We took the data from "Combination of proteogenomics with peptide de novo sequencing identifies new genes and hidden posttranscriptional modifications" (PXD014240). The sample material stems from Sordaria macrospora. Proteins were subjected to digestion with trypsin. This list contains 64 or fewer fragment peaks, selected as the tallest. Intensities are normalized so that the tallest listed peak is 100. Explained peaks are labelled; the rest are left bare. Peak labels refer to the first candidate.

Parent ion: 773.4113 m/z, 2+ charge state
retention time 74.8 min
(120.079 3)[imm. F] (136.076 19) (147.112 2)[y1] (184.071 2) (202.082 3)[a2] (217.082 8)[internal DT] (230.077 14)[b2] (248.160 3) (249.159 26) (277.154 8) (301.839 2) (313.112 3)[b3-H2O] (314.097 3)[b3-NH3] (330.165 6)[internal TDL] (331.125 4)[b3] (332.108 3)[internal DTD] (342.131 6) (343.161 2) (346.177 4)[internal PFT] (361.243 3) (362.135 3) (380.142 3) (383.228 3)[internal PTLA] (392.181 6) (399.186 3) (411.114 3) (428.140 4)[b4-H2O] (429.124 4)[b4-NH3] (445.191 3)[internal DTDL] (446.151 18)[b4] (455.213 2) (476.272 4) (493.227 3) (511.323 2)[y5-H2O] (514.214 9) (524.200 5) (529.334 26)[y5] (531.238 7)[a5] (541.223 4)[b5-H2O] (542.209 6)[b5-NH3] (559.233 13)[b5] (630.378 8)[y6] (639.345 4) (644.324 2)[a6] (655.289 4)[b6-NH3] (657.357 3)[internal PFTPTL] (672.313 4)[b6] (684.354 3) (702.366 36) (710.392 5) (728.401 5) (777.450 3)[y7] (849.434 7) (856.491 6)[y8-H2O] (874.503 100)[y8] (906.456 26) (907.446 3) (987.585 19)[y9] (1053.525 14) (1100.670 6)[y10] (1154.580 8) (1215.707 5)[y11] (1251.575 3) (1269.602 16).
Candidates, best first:
1) NDTDLLPFTPTLAK	0.99
Mods: none
Bond coverage: 9 of 13
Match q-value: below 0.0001
Source protein: SKI2 protein (SMACR_06856, A0A8S8ZM36)
Residues: 949-962
Protein's organism: Sordaria macrospora
Measured neutral mass: 1544.808 Da
Stretches of unproven order: N1-D2, P10-A13
Further peaks fit a co-eluting peptide: LYDTFGFPEDLTK/2 at m/z 773.38, with 248.160 is y2 | 277.154 is b2 | 361.243 is y3 | 392.181 is b3 | 476.272 is y4 | 493.227 is b4 | 702.366 is y6 | 849.434 is y7 | 906.456 is y8 | 1053.525 is y9 | 1269.602 is y11